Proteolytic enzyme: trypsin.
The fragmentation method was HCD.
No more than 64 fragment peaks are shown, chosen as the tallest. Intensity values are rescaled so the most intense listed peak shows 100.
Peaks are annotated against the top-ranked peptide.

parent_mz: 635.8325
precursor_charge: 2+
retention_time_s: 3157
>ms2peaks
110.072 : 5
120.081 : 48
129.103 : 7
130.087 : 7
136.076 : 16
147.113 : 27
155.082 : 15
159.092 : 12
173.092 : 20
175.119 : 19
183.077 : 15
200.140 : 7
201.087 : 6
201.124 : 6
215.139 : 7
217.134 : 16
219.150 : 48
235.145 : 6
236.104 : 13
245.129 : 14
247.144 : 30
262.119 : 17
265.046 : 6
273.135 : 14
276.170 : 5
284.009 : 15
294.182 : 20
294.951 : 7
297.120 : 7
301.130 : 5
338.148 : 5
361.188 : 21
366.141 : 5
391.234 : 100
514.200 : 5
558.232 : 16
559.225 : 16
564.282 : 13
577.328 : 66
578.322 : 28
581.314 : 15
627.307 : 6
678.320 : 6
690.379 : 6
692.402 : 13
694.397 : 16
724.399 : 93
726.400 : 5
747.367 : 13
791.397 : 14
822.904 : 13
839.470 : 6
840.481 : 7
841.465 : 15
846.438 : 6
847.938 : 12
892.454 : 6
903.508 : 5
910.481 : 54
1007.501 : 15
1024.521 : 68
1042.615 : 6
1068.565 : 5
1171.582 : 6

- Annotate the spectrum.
  y1 +R 175.119 | y2 +T 276.170 | y5 +STL 577.328 | y6 +F 724.399 | y7 +W 910.481 | y8 +N 1024.521 | y9 +F 1171.582 | b2 +VF 247.144 | b3 +N 361.188 | y8-NH3 1007.501 | a2 219.150 | internal TL 215.139 | internal FN 262.119 | internal NW-CO 273.135 | internal NW 301.130 | imm F 120.081 | imm W 159.092

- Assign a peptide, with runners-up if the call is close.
  VFNWFSTLTR
Reliability: very strong, 99%

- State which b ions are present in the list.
  b2 and b3.